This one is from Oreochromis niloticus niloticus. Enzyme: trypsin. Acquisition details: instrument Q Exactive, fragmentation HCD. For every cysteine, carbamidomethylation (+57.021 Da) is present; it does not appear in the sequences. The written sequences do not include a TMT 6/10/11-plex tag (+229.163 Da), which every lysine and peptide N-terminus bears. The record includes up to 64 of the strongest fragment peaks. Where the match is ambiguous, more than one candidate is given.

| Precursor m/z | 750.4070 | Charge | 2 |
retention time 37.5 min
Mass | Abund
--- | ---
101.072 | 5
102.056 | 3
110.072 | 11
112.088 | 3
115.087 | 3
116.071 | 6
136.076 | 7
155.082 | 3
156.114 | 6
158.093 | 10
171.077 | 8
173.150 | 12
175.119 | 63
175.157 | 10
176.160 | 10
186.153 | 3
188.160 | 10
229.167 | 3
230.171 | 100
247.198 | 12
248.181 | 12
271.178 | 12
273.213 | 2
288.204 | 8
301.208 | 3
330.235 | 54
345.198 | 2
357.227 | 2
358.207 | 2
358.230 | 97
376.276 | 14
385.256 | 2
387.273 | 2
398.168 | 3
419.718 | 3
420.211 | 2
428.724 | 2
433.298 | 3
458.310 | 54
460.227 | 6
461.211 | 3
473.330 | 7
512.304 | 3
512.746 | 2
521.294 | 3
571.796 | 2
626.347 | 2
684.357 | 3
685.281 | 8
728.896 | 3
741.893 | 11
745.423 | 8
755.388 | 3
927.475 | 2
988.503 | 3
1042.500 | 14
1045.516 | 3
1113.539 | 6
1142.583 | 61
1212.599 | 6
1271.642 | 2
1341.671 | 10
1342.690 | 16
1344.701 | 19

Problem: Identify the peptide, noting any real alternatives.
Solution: QPGNETADAVLR - 99%

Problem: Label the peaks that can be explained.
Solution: y1 175.12; y2 288.20; y3 387.27; y4 458.31; y7 745.42; y9 988.50; y11 1142.58; y11(2+) 571.80; b1 358.23; b3 512.30; b4 626.35; b5 755.39; b7 927.48; b8 1042.50; b9 1113.54; b10 1212.60; y1-17 158.09; y2-17 271.18; a1 330.24; precursor-17(2+) 741.89; internal PG 155.08; internal PGNE 398.17; imm. Q 101.07; imm. E 102.06; imm. R-17 112.09; whole tag 230.17

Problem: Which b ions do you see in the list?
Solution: b1, b3, b4, b5, b7, b8, b9 and b10.